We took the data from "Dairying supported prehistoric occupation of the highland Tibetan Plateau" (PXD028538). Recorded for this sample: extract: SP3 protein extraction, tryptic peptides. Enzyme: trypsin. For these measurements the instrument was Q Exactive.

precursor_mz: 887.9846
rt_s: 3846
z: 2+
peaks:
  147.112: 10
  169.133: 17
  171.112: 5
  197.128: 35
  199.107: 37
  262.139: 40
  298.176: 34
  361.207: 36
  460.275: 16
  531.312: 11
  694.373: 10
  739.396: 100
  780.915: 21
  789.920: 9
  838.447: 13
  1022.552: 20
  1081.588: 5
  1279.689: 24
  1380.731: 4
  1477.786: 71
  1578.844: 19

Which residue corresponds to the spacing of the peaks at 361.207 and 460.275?
Spacing 99.068 -> valine (V), residue mass 99.068.

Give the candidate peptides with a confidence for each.
1. VPTPTGSITNLYAVVDK: secure, 99%

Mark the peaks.
y1+ 147.112, a2+ 169.133, internal-AV 171.112, b2+ 197.128, internal-PT 199.107, y2+ 262.139, b3+ 298.176, y3+ 361.207, y4+ 460.275, y5+ 531.312, y6+ 694.373, y14++ 739.396, y15-H2O++ 780.915, y15++ 789.920, y16++ 838.447, y9+ 1022.552, b11+ 1081.588, y12+ 1279.689, y13+ 1380.731, y14+ 1477.786, y15+ 1578.844

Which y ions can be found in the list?
y1, y2, y3, y4, y5, y6, y9, y12, y13, y14, y15 and y16.

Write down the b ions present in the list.
b2, b3 and b11.